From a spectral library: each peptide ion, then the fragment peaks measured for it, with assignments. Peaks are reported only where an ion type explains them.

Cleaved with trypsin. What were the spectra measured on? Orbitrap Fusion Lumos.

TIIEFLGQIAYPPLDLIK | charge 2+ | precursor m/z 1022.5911
183.149(2) = internal PL-CO
187.144(9) = a2
211.144(2) = internal PL
215.139(16) = b2
227.176(1) = internal II
233.128(2) = internal YP-CO
233.164(1) = internal FL-CO
243.134(8) = internal IE
249.123(2) = internal EF-CO
260.197(2) = y2
261.124(1) = internal YP
261.159(3) = internal FL
277.119(3) = internal EF
299.171(5) = internal LGQ
308.197(3) = internal PPL
310.212(1) = b3-H2O
326.171(6) = internal PLD
328.224(5) = b3
356.217(1) = internal IIE
370.209(2) = internal GQIA
372.193(1) = internal IEF-H2O
373.281(3) = y3
390.203(9) = internal IEF
423.224(25) = internal PPLD
429.274(1) = a4
439.255(8) = b4-H2O
446.241(2) = internal FLGQ
447.224(1) = internal EFLG
457.267(10) = b4
488.309(4) = y4
503.285(1) = internal IIEF
536.310(17) = internal PPLDL
586.322(8) = b5-H2O
604.336(5) = b5
649.392(17) = internal PPLDLI
698.443(7) = y6
699.410(5) = b6-H2O
717.418(1) = b6
777.486(8) = y7-H2O
795.498(100) = y7
902.497(2) = b8
958.561(14) = y8
1029.596(13) = y9
1142.684(6) = y10
1253.719(2) = y11-NH3
1327.770(5) = y12
1440.840(1) = y13
Conf.: almost certain

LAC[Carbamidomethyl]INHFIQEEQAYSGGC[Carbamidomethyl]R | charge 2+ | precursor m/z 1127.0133
157.133(4) = a2
175.119(16) = y1
185.127(4) = b2
218.057(4) = internal GC[Carbamidomethyl]
232.075(5) = internal AC[Carbamidomethyl]
246.127(10) = internal C[Carbamidomethyl]I-CO
252.109(26) = internal NH
257.138(8) = internal HF-CO
274.122(9) = internal C[Carbamidomethyl]I
285.134(13) = internal HF
345.158(65) = b3
365.195(9) = internal INH
392.169(6) = y3
398.216(5) = internal HFI
399.178(13) = internal NHF
449.193(13) = y4
525.222(5) = internal C[Carbamidomethyl]INH
536.226(28) = y5
681.346(18) = a6
699.292(16) = y6
709.340(28) = b6
770.319(27) = y7
828.415(12) = a7
856.409(53) = b7
881.358(9) = y8-NH3
898.379(39) = y8
969.494(11) = b8
1010.417(9) = y9-NH3
1027.422(46) = y9
1156.461(57) = y10
1266.509(11) = y11-H2O
1267.502(21) = y11-NH3
1284.510(43) = y11
1397.597(100) = y12
1544.663(67) = y13
1681.750(13) = y14
1795.799(11) = y15
1908.895(10) = y16
Conf.: almost certain